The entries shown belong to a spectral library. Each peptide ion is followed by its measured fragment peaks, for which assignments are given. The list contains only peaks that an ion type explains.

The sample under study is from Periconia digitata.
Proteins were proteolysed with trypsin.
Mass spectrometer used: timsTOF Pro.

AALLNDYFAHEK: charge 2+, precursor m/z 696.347
[1391.689,999] precursor
[1023.446,895] y8
[1249.625,488] y10
[1136.537,366] y9
[631.313,305] y5
[909.405,295] y7
[794.380,209] y6
[413.208,138] y3
[1005.423,108] y8-18
[568.767,103] y9^2
[484.247,100] y4
[256.160,100] b3
[1119.503,86] y9-17
[660.827,84] y11^2
[1116.525,56] b10
[687.344,39] precursor-18^2
[369.245,37] b4
[962.437,34] b9-17
[466.254,34] b5-17
[776.381,34] y6-18
[891.376,29] y7-18
[483.295,26] b5
[581.286,26] b6-17
[1118.517,23] y9-18
[1228.554,20] b11-17
Confidence: 99%